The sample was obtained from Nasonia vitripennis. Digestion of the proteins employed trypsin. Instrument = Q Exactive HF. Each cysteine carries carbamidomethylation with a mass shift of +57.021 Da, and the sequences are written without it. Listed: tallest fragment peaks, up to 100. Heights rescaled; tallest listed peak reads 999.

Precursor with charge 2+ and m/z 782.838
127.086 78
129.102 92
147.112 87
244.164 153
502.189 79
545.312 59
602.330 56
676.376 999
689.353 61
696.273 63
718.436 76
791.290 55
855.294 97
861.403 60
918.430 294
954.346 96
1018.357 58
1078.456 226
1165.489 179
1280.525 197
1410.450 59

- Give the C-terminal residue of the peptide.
  Residue: lysine (K).

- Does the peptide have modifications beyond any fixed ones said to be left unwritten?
  No modifications to list.

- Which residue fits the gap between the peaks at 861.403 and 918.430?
  Peak-to-peak difference 57.027; matches glycine (G), residue mass 57.021.

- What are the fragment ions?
  129.10 -> a2, 147.11 -> y1, 545.31 -> y5, 602.33 -> y6, 689.35 -> y7, 696.27 -> y14-NH3²⁺, 861.40 -> y9, 918.43 -> y10, 1078.46 -> y11, 1165.49 -> y12, 1280.53 -> y13

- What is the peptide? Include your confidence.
  VGQDSCGGDSGGPLMK 99%

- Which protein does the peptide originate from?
  Peptidase S1 domain-containing protein (A0A7M7QC89), residues 248 to 263 (not unique: other genes encoding it, 1).

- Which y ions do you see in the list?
  y1, y5, y6, y7, y9, y10, y11, y12 and y13.